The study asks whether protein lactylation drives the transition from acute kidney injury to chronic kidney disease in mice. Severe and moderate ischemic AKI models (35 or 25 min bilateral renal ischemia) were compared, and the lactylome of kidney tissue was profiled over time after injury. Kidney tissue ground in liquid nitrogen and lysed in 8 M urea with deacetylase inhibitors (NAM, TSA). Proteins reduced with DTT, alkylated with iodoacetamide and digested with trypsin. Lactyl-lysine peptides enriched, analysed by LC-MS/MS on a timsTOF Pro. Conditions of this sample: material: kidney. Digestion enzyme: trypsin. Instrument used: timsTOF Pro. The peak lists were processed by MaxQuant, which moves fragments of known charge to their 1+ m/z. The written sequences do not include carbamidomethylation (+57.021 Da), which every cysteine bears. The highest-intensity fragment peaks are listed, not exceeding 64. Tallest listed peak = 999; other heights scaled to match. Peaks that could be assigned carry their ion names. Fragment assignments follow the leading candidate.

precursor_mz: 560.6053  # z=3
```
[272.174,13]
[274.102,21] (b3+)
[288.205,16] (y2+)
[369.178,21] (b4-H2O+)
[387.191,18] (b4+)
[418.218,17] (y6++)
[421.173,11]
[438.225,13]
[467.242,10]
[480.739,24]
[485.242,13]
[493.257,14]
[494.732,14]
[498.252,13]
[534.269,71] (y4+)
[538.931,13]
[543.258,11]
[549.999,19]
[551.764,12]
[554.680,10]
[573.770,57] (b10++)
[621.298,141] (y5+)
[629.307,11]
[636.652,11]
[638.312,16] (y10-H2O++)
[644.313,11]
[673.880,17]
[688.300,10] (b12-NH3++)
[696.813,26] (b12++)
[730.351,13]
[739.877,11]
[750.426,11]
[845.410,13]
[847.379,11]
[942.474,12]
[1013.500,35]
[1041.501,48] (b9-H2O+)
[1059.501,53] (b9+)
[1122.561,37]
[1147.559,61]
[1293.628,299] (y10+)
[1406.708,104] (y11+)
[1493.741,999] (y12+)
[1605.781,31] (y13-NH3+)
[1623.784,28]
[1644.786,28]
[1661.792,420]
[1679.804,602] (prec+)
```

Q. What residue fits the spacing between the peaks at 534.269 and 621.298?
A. Subtraction gives 87.029, which matches the residue mass of serine (S) (87.032).

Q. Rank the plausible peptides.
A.
#1 GESLFHSSK[hydroxyisobutyryl]SMDLR 0.90

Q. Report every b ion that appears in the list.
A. b3, b4, b9, b10 and b12.

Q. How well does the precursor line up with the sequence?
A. The calculated m/z comes out at 560.6068, for an error of -2.6 ppm.

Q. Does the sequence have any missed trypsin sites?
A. Zero missed sites.

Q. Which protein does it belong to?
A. Epithelial cell adhesion molecule (Epcam, Q99JW5), residues 222 to 235; the same sequence is also encoded elsewhere (other genes: 1).